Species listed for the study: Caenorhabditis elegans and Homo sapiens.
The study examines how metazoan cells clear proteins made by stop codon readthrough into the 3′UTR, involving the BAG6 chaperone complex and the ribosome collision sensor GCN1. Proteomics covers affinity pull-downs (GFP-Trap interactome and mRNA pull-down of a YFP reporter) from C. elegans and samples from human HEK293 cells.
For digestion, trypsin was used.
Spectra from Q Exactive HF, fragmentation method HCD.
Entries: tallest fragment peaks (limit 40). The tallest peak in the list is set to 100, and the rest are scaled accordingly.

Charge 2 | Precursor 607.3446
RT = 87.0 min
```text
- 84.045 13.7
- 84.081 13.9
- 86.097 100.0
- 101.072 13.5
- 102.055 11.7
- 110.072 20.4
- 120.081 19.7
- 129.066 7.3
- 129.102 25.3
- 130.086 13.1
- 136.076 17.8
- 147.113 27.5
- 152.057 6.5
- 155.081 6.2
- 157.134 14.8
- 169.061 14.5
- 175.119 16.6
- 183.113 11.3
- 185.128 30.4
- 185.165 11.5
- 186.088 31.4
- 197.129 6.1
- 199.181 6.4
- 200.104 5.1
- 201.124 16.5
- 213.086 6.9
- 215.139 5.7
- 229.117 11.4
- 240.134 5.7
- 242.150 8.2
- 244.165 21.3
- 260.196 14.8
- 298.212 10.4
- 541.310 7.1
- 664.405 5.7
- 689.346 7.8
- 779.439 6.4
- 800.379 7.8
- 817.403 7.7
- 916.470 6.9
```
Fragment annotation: y1 +K = 147.113, y2 +I = 260.196, y6 = 689.346, y7 +Q = 817.403, y8 +V = 916.470, b2 +LA = 185.128, b3 +L = 298.212, y1-H2O = 129.102, y1-NH3 = 130.086, y7-NH3 = 800.379, a2 = 157.134, internal-QA = 200.104, internal-DI-CO = 201.124, internal-DI = 229.117, E-H2O immonium = 84.045, K-NH3 immonium = 84.081, L/I immonium = 86.097, Q immonium = 101.072, E immonium = 102.055
Leading candidate: LALVQAENDIK (very strong, 99%)
Elemental formula: C53H92N14O18
Monoisotopic mass: 1212.6714 Da
Bond coverage: 6 of 10
Measured neutral mass: 1212.675 Da